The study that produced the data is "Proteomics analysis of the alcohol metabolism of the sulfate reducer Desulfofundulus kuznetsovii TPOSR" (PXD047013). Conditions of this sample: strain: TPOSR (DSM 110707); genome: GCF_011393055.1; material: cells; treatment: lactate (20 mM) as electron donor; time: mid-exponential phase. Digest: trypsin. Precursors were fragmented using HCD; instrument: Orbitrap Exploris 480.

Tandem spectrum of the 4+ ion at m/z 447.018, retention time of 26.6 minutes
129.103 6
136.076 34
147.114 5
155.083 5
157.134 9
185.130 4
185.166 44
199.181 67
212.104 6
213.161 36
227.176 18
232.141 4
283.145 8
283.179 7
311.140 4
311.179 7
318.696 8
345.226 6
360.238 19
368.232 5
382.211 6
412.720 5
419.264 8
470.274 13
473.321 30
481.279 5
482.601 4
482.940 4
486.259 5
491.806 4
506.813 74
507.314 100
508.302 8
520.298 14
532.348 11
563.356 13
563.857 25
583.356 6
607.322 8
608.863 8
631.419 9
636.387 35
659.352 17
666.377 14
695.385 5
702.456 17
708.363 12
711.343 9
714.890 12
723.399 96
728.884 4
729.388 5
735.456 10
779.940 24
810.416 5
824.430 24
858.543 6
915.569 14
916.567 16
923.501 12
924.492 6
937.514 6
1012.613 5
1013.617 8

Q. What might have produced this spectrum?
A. IIINDRPVEVYLGRK, probability 0.99

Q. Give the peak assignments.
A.
- y1-H2O, 129.103
- immonium Y, 136.076
- y1, 147.114
- a2, 199.181
- b2, 227.176
- y5 2+, 318.696
- y3, 360.238
- y6 2+, 368.232
- y4, 473.321
- y12 3+, 482.601
- y12 3+ M+1, 482.940
- y13 3+, 520.298
- y10 2+, 608.863
- y5, 636.387
- y11 2+, 666.377
- y12-NH3 2+, 714.890
- y12 2+, 723.399
- y6, 735.456
- y13 2+, 779.940